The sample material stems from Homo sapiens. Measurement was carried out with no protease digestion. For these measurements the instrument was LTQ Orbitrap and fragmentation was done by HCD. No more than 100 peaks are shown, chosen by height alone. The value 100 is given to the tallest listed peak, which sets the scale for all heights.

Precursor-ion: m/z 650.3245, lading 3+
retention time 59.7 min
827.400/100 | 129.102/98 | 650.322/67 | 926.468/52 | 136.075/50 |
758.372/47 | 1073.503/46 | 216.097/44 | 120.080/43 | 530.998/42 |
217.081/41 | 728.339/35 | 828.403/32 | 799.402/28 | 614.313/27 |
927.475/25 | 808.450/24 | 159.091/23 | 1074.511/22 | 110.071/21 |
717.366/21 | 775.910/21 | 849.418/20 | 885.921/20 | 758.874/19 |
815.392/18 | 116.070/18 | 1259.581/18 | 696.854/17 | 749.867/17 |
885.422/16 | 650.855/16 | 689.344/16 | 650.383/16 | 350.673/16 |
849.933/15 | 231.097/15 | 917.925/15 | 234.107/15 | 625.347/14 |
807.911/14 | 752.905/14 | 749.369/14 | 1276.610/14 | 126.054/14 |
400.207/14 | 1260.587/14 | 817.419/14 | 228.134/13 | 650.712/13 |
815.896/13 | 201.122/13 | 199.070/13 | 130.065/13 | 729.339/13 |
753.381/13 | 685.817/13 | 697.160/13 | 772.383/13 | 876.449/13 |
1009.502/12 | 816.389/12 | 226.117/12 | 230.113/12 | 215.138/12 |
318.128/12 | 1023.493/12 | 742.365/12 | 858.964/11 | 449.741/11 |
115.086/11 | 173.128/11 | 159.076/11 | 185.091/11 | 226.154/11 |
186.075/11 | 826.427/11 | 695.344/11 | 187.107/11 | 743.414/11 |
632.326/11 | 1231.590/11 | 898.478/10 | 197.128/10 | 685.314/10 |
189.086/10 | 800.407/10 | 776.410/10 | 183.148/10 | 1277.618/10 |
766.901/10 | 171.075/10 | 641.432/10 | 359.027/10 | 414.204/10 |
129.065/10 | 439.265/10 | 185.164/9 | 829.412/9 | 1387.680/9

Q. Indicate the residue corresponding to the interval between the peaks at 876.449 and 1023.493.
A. With a residue mass of 147.035, methionine (M) with oxidation matches the gap of 147.044.

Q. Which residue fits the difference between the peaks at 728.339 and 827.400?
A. A gap of 99.061 fits valine (V), residue mass 99.068.

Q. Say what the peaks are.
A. 234.107 (y2), 876.449 (y7), 1023.493 (y8), 728.339 (b6), 827.400 (b7), 414.204 (b7++), 926.468 (b8), 1073.503 (b9), 1259.581 (b10), 1387.680 (b11), 758.372 (b12++), 807.911 (b13++), 216.097 (y2-H2O), 217.081 (y2-NH3), 318.128 (y3-NH3), 1009.502 (b9-CH4SO), 685.817 (b11-NH3++), 749.369 (b12-H2O++), 749.867 (b12-NH3++), 799.402 (b13-NH3++), 849.418 (b14-H2O++), 898.478 (a8), 1231.590 (a10), 650.322 (p+++), 120.080 (imm(F)), 136.075 (imm(Y)), 159.091 (imm(W)), 729.339 (b6 iso1), 758.874 (b12++ iso1), 828.403 (b7 iso1), 829.412 (b7 iso2), 927.475 (b8 iso1), 1074.511 (b9 iso1), 1260.587 (b10 iso1)

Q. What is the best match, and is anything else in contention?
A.
1. SSSRFYVVM(ox)WKQVTQS, 0.99

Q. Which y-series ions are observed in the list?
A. y2, y7 and y8.

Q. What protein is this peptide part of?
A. Thrombospondin-1 (THBS1, P07996), residues 1031 to 1046.